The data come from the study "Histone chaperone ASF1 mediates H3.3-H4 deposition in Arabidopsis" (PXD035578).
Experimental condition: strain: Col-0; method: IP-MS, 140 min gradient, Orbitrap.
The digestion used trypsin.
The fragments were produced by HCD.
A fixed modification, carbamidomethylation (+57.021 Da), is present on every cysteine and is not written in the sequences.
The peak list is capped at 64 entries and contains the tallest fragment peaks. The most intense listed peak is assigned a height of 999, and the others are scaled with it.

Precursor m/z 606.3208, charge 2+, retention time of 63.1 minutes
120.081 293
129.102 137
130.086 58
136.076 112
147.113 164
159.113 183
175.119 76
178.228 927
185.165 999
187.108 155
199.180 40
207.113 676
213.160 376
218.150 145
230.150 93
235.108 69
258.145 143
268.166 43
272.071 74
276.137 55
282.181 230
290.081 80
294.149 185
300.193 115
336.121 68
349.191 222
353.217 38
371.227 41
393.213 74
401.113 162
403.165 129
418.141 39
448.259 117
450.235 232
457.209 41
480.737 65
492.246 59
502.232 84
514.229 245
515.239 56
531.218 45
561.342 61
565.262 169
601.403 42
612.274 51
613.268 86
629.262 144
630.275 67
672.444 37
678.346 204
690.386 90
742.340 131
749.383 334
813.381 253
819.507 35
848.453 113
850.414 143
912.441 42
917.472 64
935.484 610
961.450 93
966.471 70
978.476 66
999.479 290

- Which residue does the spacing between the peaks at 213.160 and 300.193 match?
  The step is 87.033; serine (S) has residue mass 87.032 and matches it.

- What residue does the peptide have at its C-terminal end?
  K (lysine).

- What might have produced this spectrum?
  1. LVSVALDGYM(ox)K (0.99)

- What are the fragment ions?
  y(1)-H2O at 129.10, y(1)-NH3 at 130.09, immonium Y at 136.08, y(1) at 147.11, a(2) at 185.17, b(2) at 213.16, y(2)-CH4SO at 230.15, internal SVA at 258.15, y(2)-H2O at 276.14, b(3)-H2O at 282.18, y(2) at 294.15, b(3) at 300.19, internal DGY at 336.12, internal SVAL at 371.23, y(3)-CH4SO at 393.21, y(4)-CH4SO at 450.24, y(3) at 457.21, y(4) at 514.23, y(5)-CH4SO at 565.26, y(5) at 629.26, y(6)-CH4SO at 678.35, y(6) at 742.34, y(7)-CH4SO at 749.38, y(7) at 813.38, y(8)-CH4SO at 848.45, y(8) at 912.44, y(9)-CH4SO at 935.48, y(9) at 999.48

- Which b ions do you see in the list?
  b2 and b3.

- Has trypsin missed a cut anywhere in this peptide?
  No.

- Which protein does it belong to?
  Protein SLOW WALKER 1 (SWA1, O82266), residues 282 to 292; it is shared, with other genes numbering 2.

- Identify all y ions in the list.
  y1, y2, y3, y4, y5, y6, y7, y8 and y9.